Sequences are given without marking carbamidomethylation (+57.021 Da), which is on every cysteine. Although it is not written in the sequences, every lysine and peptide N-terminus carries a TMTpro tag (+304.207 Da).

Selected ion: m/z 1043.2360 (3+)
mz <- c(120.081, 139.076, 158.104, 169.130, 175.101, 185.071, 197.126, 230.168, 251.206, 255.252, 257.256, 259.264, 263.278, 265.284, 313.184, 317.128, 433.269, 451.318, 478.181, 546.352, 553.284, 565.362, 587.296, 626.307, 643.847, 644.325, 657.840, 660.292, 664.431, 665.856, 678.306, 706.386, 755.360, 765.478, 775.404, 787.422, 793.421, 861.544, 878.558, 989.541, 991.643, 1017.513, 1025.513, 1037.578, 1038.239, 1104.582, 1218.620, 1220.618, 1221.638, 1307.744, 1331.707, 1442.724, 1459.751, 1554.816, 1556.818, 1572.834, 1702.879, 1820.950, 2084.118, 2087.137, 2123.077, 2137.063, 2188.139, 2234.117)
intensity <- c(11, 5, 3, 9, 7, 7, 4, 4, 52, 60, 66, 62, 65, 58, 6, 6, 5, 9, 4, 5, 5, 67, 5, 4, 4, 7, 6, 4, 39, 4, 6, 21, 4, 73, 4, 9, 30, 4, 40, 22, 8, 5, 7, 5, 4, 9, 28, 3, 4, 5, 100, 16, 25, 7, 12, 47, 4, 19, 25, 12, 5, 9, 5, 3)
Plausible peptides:
1. QLCSPVDNIQIFTNDSLLTVNK, very high
Modifications: only the fixed ones
Formula: C125[13C]14H229N31[15N]4O43S
Theoretical neutral mass: 3126.6880 Da
Matched intensity: 52%
Bond coverage: 17 of 21
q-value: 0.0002
Neutral mass: 3126.686 Da
Residues the ladder does not order: P5-V6, F12-T13, N14-S16
Ion assignments:
120.08	immonium F
197.13	internal PV
433.27	b1
451.32	y1
546.35	b2
565.36	y2
664.43	y3
706.39	b3
765.48	y4
775.40	b4-H2O
793.42	b4
861.54	y5-NH3
878.56	y5
989.54	b6
991.64	y6
1104.58	b7
1218.62	b8
1307.74	y9
1331.71	b9
1442.72	b10-NH3
1459.75	b10
1554.82	b11-H2O
1572.83	b11
1702.88	b12-NH3
1820.95	b13
2137.06	b16

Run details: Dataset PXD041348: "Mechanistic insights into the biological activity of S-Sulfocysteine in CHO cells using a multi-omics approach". The sample is from Cricetulus griseus. Sample conditions: run type: fraction series; strain: CHO-K1 GS; material: cells; extract: tryptic peptides, high pH reversed-phase fraction; fraction: fraction 4. Proteolytic enzyme: trypsin. Which instrument? timsTOF Pro.